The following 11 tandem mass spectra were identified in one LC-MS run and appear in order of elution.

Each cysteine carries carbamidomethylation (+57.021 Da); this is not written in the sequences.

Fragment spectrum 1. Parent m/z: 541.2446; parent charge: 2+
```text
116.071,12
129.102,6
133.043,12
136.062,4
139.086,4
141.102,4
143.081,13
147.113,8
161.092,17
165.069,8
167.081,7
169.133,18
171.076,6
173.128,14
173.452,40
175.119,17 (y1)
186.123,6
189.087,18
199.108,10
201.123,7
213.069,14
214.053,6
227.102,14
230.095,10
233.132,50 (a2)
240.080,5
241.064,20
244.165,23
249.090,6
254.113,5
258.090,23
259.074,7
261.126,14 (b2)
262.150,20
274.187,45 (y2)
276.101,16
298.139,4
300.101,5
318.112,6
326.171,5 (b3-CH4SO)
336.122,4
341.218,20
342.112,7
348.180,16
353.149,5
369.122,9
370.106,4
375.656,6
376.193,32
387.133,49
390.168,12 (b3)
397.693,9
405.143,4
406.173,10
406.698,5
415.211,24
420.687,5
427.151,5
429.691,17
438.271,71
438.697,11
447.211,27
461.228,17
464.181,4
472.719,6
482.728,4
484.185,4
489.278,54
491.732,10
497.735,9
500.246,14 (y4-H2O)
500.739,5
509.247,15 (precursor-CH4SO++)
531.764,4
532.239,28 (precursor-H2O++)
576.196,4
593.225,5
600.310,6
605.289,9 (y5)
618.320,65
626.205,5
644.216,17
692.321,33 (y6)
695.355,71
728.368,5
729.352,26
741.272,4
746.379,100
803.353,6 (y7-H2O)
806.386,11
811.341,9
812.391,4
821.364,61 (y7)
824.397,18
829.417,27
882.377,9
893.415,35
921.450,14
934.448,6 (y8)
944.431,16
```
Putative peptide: M[Oxidation]IESSEDVR
Assignment confidence: almost certain, 99%
Other contenders: none found
Probable co-eluting peptide: STM[Oxidation]QELNSR/2 at m/z 541.25, with b2 189.087 | y2 262.150 | b3 336.122 | y3 376.193 | b4 464.181 | y4 489.278 | b5 593.225 | y5 618.320 | y6 746.379 | y7 893.415

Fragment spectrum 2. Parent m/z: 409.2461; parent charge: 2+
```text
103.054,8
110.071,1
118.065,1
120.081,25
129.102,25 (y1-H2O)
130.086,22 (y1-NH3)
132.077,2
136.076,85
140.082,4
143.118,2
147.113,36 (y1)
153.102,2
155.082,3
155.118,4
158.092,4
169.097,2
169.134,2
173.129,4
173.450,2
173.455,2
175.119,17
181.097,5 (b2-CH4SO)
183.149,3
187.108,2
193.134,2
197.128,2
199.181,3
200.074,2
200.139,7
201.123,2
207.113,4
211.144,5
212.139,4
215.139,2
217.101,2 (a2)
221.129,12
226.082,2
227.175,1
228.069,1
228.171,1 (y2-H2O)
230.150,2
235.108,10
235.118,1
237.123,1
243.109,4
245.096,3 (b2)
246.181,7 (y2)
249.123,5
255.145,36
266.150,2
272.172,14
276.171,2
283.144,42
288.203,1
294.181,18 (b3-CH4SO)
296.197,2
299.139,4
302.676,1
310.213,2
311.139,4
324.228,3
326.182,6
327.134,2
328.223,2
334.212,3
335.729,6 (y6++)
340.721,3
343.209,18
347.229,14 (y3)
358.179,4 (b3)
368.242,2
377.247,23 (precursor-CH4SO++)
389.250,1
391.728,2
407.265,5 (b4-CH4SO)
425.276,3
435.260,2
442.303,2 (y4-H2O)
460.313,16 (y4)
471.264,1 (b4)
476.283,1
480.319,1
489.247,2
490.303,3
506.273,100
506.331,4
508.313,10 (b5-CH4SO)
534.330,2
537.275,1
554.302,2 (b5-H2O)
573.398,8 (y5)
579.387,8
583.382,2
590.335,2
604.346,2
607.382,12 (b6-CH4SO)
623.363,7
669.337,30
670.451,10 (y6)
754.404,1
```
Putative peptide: M[Oxidation]PLITVK
Assignment confidence: almost certain, 99%
Other contenders: none found

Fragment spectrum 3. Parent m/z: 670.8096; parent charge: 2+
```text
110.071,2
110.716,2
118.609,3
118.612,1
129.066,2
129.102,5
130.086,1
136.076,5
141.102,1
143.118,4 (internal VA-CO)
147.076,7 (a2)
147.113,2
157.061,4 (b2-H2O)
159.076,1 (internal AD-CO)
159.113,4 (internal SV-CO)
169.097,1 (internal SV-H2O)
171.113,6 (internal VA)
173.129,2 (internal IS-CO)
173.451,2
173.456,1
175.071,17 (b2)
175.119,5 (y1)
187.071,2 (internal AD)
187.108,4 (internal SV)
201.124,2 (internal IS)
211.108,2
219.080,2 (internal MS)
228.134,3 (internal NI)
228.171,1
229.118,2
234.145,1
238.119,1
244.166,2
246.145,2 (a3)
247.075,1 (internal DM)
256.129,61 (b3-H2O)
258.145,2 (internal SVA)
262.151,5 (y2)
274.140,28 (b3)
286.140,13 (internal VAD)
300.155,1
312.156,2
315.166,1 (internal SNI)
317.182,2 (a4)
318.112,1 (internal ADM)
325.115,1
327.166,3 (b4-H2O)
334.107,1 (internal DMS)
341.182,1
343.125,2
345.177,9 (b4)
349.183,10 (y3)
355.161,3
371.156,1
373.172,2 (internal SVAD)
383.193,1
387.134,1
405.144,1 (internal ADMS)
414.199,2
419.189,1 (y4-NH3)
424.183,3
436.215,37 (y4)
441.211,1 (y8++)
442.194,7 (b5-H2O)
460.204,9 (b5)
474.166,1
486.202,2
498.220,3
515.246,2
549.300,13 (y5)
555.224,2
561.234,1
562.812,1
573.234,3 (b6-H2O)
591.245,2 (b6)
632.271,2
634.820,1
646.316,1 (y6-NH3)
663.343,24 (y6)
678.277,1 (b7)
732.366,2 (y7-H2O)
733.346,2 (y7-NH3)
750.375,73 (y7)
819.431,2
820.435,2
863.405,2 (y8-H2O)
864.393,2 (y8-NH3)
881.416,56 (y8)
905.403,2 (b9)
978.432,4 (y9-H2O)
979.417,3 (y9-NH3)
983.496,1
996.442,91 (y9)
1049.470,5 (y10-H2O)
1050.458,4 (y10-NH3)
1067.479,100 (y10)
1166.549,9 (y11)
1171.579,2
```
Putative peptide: SSVADMSNISSSR
Assignment confidence: almost certain, 99%
Other contenders: none found

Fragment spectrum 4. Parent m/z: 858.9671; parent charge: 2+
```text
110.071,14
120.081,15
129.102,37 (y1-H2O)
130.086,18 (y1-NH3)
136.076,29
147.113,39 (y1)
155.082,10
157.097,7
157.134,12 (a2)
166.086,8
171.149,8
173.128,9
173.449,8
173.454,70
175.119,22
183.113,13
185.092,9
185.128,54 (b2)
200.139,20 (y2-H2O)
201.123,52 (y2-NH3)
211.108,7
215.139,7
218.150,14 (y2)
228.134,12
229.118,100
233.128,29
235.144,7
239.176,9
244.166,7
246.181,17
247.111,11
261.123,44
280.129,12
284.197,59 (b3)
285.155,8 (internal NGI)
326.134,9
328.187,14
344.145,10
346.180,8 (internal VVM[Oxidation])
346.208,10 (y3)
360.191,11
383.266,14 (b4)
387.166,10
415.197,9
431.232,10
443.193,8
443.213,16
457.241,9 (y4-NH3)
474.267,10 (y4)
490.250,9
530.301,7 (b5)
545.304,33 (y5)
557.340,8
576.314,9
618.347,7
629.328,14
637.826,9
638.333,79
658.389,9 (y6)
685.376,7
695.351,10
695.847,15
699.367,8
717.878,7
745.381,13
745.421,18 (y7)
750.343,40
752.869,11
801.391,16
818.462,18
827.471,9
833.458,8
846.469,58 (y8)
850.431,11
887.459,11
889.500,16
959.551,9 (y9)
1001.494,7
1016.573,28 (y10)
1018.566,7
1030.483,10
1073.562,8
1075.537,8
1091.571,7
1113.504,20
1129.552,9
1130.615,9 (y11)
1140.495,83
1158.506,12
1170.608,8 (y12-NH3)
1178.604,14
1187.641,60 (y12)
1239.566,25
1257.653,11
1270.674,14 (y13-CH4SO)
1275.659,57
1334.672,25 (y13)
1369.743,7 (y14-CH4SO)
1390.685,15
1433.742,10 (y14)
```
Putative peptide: ALVVM[Oxidation]GNGITSIAQQAK
Assignment confidence: almost certain, 99%
Other contenders: none found

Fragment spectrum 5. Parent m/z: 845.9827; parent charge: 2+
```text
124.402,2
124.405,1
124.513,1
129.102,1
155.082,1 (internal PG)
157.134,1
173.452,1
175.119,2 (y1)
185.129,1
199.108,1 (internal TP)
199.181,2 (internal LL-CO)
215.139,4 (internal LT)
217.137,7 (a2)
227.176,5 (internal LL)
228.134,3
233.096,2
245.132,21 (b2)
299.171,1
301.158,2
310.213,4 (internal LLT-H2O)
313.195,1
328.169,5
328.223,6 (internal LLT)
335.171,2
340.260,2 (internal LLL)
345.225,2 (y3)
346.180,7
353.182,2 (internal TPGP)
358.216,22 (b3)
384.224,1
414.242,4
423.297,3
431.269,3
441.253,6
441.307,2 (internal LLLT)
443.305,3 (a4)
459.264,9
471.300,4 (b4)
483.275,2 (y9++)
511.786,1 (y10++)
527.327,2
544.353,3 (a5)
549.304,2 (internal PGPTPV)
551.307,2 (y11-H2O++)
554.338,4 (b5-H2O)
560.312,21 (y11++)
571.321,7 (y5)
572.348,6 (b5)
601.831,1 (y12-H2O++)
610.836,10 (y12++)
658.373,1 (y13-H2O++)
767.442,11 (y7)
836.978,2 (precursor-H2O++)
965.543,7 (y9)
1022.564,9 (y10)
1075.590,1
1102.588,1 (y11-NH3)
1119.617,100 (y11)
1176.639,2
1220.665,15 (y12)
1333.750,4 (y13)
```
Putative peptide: MLLLTPGPTPVPEAVR
Assignment confidence: almost certain, 99%
Other contenders: none found

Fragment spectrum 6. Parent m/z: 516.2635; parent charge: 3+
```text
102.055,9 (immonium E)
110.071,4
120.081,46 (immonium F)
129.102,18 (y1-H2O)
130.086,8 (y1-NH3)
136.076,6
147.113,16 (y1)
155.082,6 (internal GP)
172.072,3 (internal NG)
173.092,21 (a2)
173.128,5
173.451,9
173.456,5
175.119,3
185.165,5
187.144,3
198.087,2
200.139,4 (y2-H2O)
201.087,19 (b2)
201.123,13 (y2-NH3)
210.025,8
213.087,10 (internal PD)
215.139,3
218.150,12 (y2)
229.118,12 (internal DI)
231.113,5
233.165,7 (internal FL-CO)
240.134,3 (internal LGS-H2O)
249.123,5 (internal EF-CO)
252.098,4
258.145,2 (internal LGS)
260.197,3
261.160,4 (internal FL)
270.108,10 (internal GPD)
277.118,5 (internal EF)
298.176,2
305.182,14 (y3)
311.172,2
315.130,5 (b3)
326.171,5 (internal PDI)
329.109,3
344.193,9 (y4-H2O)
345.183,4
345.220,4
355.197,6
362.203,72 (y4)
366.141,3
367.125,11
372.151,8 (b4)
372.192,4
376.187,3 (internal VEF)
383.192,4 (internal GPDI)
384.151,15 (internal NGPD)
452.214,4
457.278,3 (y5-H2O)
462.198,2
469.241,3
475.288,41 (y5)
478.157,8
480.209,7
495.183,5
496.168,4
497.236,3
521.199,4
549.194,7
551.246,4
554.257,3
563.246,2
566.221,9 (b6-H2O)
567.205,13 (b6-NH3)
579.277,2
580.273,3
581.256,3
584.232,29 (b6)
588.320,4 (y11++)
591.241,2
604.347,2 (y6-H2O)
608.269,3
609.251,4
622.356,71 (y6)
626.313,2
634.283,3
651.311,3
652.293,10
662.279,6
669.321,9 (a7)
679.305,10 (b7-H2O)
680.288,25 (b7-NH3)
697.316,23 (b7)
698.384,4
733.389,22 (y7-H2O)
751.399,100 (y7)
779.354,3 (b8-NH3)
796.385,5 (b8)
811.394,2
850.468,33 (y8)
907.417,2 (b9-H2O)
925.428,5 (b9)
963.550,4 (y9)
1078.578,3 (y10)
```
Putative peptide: AENGPDIVEFLGSAK
Assignment confidence: almost certain, 99%
Other contenders: none found

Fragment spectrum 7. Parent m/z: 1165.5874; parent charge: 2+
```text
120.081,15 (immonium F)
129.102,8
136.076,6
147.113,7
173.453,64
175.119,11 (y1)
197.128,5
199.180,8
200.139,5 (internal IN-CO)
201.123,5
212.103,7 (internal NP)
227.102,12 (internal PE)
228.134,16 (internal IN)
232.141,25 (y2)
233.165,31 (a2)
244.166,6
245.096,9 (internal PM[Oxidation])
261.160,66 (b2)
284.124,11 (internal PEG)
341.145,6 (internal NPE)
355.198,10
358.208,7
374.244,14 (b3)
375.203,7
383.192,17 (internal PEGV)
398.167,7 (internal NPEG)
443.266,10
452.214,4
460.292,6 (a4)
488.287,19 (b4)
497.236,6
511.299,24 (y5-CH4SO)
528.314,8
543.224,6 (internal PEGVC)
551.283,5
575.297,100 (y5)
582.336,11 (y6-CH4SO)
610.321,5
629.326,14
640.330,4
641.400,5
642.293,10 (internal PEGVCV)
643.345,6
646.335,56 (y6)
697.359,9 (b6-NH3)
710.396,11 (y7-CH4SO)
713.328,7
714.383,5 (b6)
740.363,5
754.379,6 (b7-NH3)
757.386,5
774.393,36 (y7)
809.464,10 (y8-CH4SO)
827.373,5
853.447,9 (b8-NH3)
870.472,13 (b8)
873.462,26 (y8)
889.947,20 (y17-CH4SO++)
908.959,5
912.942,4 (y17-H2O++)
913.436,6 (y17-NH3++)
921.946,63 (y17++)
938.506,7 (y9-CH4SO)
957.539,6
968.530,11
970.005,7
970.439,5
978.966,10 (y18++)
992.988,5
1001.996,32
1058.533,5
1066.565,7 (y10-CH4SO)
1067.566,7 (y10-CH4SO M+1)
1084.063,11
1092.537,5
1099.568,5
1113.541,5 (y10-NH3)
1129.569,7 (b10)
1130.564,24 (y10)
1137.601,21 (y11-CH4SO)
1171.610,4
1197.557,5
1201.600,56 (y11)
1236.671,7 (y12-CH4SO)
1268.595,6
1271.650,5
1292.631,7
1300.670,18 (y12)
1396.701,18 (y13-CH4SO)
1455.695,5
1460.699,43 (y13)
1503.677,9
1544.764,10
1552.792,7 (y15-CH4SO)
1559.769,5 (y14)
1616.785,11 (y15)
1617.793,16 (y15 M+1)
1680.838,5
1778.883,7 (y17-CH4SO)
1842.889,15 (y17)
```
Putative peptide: FLINPEGVCVAQEVQAPM[Oxidation]VGR
Assignment confidence: almost certain, 99%
Other contenders: none found

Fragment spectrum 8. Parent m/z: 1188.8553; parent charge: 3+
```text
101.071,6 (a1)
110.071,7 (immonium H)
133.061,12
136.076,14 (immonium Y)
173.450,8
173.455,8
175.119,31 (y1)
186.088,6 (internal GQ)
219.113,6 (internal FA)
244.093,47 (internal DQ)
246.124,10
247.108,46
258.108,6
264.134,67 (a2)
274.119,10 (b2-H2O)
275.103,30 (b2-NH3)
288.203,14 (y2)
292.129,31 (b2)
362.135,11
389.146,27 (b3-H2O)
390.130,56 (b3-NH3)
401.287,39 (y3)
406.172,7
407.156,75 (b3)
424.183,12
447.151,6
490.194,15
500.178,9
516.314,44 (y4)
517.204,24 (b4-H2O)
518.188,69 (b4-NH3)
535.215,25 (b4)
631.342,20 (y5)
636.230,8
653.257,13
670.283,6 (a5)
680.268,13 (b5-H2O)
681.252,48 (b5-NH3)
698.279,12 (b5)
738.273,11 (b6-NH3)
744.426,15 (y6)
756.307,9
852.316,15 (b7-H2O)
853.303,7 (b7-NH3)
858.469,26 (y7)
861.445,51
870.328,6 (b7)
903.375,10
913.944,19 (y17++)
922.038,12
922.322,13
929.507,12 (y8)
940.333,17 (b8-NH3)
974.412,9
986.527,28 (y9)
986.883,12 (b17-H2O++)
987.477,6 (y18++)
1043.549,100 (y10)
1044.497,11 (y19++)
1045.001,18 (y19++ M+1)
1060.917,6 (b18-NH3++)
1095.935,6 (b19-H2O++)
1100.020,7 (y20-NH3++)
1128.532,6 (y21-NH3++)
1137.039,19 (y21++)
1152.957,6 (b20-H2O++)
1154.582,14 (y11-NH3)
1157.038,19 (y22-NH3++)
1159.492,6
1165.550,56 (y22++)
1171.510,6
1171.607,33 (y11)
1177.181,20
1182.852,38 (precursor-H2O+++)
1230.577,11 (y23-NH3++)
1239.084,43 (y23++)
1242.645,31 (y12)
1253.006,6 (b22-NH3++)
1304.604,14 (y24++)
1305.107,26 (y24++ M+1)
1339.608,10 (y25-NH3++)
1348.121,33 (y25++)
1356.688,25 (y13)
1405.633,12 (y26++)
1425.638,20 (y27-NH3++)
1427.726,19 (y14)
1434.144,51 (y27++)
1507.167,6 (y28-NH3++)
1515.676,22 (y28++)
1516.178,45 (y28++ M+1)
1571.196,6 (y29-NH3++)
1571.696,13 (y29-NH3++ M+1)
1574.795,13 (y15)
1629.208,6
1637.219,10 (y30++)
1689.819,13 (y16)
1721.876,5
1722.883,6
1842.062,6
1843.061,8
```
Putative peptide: QYDQYGDSMFGGQNFHDFANAQGGANLDDILR
Assignment confidence: almost certain, 99%
Other contenders: none found

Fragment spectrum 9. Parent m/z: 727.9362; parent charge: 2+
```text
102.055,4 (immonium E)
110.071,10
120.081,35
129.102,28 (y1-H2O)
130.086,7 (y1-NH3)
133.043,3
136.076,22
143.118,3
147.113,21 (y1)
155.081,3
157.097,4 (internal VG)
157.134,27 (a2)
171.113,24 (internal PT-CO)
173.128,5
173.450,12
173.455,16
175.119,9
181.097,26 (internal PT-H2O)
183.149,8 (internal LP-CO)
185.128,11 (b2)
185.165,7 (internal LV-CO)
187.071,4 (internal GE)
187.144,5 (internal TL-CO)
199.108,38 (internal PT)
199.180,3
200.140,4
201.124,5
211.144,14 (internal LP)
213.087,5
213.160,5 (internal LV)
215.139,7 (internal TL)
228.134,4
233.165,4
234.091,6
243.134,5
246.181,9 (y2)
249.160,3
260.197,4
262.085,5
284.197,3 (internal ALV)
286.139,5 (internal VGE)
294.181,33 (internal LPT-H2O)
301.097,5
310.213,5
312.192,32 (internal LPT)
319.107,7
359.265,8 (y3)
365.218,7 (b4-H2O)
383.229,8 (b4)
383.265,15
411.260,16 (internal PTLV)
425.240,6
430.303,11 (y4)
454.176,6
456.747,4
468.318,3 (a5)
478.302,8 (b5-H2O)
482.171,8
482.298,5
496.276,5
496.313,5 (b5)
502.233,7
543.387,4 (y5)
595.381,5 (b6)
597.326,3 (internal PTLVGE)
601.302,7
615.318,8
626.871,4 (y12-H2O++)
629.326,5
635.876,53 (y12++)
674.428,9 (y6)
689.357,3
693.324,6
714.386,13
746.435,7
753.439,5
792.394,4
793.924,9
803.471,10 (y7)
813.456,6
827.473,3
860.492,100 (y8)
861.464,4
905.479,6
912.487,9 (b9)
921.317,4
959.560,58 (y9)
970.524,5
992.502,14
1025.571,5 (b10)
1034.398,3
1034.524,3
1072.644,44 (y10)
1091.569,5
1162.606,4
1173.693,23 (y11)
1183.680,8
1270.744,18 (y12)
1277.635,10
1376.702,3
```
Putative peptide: ALPTLVGEMIALVK
Assignment confidence: almost certain, 99%
Other contenders: none found

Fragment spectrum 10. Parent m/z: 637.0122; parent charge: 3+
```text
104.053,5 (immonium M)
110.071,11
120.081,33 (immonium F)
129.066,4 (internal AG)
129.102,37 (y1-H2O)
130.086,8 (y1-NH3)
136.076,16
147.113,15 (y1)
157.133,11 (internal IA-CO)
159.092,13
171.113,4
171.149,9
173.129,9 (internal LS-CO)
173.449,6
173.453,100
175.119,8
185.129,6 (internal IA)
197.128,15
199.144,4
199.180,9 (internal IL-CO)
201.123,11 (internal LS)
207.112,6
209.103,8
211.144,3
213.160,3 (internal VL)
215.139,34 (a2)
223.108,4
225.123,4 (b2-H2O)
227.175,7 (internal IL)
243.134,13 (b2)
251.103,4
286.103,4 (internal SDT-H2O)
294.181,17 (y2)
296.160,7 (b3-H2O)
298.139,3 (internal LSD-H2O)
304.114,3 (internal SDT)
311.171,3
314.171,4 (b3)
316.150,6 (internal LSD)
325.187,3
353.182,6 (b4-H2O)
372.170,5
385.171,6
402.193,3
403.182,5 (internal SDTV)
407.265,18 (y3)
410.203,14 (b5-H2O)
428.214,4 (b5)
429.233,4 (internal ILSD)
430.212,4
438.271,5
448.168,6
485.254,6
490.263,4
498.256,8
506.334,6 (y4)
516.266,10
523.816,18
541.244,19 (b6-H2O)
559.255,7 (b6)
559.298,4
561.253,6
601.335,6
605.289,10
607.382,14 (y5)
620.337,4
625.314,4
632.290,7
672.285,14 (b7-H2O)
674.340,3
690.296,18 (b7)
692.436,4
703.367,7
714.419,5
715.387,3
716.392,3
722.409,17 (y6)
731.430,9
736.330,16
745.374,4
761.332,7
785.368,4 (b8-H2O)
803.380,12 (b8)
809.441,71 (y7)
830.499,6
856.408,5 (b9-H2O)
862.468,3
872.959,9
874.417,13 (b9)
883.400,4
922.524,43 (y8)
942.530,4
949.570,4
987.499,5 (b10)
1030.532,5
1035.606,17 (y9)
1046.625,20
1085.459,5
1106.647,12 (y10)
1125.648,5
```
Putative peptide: EIAGGMMLAILSDTVLFK
Assignment confidence: almost certain, 99%
Other contenders: none found
Probable co-eluting peptide: NPIIYLIDSFMDASGQK/3 at m/z 637.99, with b3 325.187 | b4 438.271 | y5 490.263 | b5 601.335 | y6 605.289 | b6 714.419 | y7 736.330 | y8 883.400 | b8 942.530 | y10 1085.459

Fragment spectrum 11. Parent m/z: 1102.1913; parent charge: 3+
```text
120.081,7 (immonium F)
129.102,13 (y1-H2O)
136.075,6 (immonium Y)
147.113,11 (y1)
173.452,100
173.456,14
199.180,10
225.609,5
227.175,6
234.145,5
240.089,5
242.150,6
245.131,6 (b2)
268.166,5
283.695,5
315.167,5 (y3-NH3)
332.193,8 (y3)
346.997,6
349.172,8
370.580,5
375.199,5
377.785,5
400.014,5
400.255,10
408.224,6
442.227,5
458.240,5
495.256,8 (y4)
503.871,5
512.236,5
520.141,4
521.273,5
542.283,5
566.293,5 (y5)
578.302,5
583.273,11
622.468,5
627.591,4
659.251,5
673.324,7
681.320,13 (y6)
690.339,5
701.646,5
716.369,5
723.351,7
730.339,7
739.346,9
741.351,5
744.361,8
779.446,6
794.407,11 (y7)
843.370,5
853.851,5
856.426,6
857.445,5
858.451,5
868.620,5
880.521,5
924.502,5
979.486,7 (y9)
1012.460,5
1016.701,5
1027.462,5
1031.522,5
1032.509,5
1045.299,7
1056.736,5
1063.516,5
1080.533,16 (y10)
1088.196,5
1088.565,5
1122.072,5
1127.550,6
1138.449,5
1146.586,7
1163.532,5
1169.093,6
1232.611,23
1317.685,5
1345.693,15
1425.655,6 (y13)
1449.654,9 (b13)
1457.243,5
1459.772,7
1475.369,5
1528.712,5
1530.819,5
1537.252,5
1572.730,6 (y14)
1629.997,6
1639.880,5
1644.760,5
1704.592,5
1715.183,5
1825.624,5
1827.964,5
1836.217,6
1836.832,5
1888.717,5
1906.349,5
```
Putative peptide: MLFNTIEGIEDDAIVAFDTETNALDAYNAK
Assignment confidence: highly likely, 90%
Other contenders: none found
Probable co-eluting peptide: IIGDETDMYAQAYFAYDSK/2 at m/z 1100.99, with b2 227.175 | y2 234.145 | y3 349.172 | y4 512.236 | y5 583.273 | y6 730.339 | y10 1163.532

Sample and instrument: The study's record names Sulfurospirillum multivorans and Sulfurospirillum cavolei NBRC 109482. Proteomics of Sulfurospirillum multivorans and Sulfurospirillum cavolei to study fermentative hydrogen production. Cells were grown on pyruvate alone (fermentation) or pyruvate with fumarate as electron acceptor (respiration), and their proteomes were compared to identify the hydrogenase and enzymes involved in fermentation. Recorded for this sample: material: cells; extract: crude extract, short SDS gel cleanup. Enzyme: trypsin. Setup: Orbitrap Fusion, HCD.